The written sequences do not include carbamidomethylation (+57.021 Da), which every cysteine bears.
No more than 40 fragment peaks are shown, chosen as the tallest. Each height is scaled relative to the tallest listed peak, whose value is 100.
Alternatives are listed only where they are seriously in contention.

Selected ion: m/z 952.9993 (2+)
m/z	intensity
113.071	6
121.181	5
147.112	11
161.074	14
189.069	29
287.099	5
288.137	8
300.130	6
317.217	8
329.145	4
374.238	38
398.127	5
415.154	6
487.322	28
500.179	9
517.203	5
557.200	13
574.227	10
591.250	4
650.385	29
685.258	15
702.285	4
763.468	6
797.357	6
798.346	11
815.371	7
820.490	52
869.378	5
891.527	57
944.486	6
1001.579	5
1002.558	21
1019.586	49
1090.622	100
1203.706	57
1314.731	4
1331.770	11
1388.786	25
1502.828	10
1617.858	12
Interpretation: GMVDNGQLAQAGLYLGGLK (0.99)
Modified residues: none
Mass error: +0.8 ppm
Matched intensity: 96%
Bonds covered: 16 of 18
Neutral mass: 1903.984 Da
Fragment annotation: 147.112 (y1+); 161.074 (a2+); 189.069 (b2+); 287.099 (int(DNG)); 288.137 (b3+); 300.130 (int(NGQ)); 317.217 (y3+); 329.145 (int(VDN)); 374.238 (y4+); 415.154 (int(DNGQ)); 487.322 (y5+); 500.179 (b5-NH3+); 517.203 (b5+); 557.200 (b6-NH3+); 574.227 (b6+); 650.385 (y6+); 685.258 (b7-NH3+); 702.285 (b7+); 763.468 (y7+); 797.357 (b8-H2O+); 798.346 (b8-NH3+); 815.371 (b8+); 820.490 (y8+); 869.378 (b9-NH3+); 891.527 (y9+); 944.486 (precursor-NH3++); 1002.558 (y10-NH3+); 1019.586 (y10+); 1090.622 (y11+); 1203.706 (y12+); 1314.731 (y13-NH3+); 1331.770 (y13+); 1388.786 (y14+); 1502.828 (y15+); 1617.858 (y16+)

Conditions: Sample: Marchantia polymorpha. Sample conditions: run type: fraction series; material: thallus with rhizoids; pooled conditions: Tak-1, Tak-2, Mpfer-1, Mpmri-1; extract: strong cation exchange fractionation; fraction: SCX fraction 6. The digest was prepared with trypsin. Fragment spectra were generated by HCD and measured on Q Exactive Plus.